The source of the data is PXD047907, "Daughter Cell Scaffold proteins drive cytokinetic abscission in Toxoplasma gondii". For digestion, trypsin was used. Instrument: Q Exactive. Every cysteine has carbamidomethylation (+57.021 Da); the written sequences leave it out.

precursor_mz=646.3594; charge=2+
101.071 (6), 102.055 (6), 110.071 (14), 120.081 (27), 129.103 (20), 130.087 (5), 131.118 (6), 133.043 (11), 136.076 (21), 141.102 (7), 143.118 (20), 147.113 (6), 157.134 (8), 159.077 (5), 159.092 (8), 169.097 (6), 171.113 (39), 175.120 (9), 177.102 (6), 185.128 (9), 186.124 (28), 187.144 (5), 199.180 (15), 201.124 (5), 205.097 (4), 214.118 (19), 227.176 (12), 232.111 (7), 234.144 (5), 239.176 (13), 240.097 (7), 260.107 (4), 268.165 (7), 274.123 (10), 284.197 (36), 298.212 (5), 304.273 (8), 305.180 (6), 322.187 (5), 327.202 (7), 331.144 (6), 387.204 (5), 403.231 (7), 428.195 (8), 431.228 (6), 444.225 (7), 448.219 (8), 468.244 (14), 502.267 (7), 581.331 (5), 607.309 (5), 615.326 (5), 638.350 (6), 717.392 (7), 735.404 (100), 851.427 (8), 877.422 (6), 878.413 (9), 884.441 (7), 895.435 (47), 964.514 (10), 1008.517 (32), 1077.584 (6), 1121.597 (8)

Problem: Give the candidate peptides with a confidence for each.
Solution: {"VAILCPGLYASK": "99%"}

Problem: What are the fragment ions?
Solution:
147.113,y1
234.144,y2
305.180,y3
468.244,y4
581.331,y5
638.350,y6
735.404,y7
895.435,y8
448.219,y8^2
1008.517,y9
1121.597,y10
171.113,b2
284.197,b3
129.103,y1-18
130.087,y1-17
717.392,y7-18
877.422,y8-18
878.413,y8-17
143.118,a2
157.134,AI-28 internal
159.077,AS internal
185.128,AI internal
199.180,IL-28 internal
227.176,IL internal
268.165,PGL internal
274.123,LC internal
298.212,AIL internal
387.204,ILC internal
428.195,LCPG internal
431.228,PGLY internal
502.267,PGLYA internal
133.043,imm. C(cam)
136.076,imm. Y

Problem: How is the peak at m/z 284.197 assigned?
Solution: m/z 284.197 is assigned as b3, that is, the first 3 residues (VAI), charge 1+.

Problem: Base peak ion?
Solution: m/z 735.404 is y7: the last 7 residues (PGLYASK), charge 1+.

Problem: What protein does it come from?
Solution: Hydrolase, alpha/beta fold family protein (TGGT1_267050, A0A125YZJ0), residues 42 to 53.

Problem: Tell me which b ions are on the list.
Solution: b2 and b3.